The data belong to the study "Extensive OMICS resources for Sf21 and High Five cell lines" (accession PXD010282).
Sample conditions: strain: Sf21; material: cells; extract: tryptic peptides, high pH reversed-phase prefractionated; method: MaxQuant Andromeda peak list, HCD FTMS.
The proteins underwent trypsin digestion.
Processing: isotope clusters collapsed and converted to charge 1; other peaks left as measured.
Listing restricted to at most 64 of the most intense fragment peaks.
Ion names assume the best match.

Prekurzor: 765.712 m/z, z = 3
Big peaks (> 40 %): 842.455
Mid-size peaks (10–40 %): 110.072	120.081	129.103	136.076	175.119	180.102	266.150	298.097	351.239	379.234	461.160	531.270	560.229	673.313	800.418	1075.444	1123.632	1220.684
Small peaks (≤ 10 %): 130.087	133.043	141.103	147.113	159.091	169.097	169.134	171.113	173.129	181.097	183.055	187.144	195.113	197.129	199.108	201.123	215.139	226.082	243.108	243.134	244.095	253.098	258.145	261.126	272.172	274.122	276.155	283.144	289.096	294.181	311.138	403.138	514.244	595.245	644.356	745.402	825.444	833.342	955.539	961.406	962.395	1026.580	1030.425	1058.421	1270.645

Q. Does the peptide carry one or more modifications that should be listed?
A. Yes (carbamidomethylation on C1, carbamidomethylation on C6 and carbamidomethylation on C18).

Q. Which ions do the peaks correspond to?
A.
  110.07 immonium H
  133.04 a1
  136.08 immonium Y
  141.10 internal PA-CO
  169.10 internal PA
  169.13 internal PV-CO
  171.11 internal PT-CO
  175.12 y1
  181.10 internal PT-H2O
  187.14 internal TL-CO
  195.11 internal PP
  197.13 internal PV
  199.11 internal PT
  215.14 internal TL
  243.11 internal QN
  266.15 internal PPA
  274.12 internal LC[Carbamidomethyl]
  289.10 internal C[Carbamidomethyl]Q
  298.10 b2
  379.23 internal PPAI
  403.14 internal C[Carbamidomethyl]QN
  461.16 b3
  514.24 y4-NH3
  531.27 y4
  560.23 b4
  644.36 y5
  673.31 b5
  745.40 y6
  833.34 b6
  842.46 y7
  955.54 y8
  961.41 b7
  1026.58 y9
  1058.42 b8-NH3
  1075.44 b8
  1123.63 y10
  1220.68 y11

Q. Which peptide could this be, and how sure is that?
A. C[Carbamidomethyl]HYVLC[Carbamidomethyl]QNPPAIPTLPVC[Carbamidomethyl]R (confidence 0.99)

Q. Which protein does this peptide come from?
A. Chitobiosyldiphosphodolichol beta-mannosyltransferase (LOC118272355, A0A9R0D900, Spodoptera frugiperda), residues 96 to 114 (shared; other genes: 1).

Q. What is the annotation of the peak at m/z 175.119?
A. Identity of m/z 175.119: y1 - the last residue (R), charge 1+.

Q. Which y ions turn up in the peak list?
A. y1, y4, y5, y6, y7, y8, y9, y10 and y11.